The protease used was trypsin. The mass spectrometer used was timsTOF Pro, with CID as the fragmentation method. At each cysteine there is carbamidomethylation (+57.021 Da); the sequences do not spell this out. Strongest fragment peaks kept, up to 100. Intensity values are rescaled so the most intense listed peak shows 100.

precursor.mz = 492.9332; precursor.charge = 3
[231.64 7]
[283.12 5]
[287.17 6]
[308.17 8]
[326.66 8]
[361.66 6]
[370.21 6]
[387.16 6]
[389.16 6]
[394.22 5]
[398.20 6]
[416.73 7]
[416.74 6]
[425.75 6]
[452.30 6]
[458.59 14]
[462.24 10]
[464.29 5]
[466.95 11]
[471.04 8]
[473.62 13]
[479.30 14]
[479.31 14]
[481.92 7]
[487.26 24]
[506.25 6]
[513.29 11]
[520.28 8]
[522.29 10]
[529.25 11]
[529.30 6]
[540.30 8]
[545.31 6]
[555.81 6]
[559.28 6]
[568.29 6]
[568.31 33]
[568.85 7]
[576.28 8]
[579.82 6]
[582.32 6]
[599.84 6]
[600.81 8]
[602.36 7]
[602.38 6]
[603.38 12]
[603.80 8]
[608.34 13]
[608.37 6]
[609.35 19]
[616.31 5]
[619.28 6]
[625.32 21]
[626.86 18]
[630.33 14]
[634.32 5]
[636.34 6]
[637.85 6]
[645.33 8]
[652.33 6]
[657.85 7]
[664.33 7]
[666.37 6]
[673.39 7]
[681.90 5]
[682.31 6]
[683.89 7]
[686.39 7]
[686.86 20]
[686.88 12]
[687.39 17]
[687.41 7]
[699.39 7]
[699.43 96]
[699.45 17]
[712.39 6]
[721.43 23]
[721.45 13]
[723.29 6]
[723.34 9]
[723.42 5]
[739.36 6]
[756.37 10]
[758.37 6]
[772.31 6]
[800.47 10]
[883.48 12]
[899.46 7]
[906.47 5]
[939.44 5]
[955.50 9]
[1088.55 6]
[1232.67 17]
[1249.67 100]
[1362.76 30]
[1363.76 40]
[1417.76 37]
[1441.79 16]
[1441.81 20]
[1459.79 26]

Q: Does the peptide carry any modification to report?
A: No.

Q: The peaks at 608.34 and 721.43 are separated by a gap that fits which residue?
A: Gap of 113.09 observed, consistent with residue mass 113.08 for leucine or isoleucine (L/I).

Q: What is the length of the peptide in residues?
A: Length: 12 residues.

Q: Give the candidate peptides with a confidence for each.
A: NLNREELEKGFK
Chance of being right: 99%

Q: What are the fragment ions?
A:
231.64,y(4)-NH3^2+
416.74,y(7)-H2O^2+
425.75,y(7)^2+
479.30,y(4)
487.26,parent-NH3^3+
513.29,internal-LNRE
568.31,y(9)^2+
608.34,y(5)
625.32,y(10)^2+
721.43,y(6)
756.37,b(6)
1249.67,y(10)
1362.76,y(11)
1363.76,y(11) M+1

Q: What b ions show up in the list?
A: b6.

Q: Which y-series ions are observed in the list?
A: y4, y5, y6, y7, y9, y10 and y11.

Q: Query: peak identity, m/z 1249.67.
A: Identity of m/z 1249.67: y(10) - the last 10 residues (NREELEKGFK), charge 1+.

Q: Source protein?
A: CobW C-terminal domain-containing protein (At1g80480, A0A654ESB2), residues 429 to 440; the same sequence is also encoded elsewhere (other genes: 1).